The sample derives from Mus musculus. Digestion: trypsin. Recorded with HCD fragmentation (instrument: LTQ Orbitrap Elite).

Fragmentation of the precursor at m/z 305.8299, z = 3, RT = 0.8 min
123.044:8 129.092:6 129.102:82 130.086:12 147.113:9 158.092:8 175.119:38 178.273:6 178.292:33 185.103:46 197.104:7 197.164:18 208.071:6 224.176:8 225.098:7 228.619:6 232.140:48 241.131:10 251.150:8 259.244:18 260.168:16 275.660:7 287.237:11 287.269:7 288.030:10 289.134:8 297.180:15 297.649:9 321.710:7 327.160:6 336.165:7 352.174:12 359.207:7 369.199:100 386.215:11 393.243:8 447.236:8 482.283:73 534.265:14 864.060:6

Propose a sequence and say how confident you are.
TRTTSHGR
P(correct): 0.99

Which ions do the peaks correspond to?
y1-NH3+ = 158.092, y1+ = 175.119, y3++ = 185.103, y4++ = 228.619, y2+ = 232.140, b2-NH3+ = 241.131, y3-NH3+ = 352.174, b3+ = 359.207, y3+ = 369.199

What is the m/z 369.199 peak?
m/z 369.199 = y3+; the last 3 residues (HGR), charge 1+.

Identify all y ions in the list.
y1, y2, y3 and y4.

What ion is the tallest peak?
m/z 369.199 is assigned as y3+, that is, the last 3 residues (HGR), charge 1+.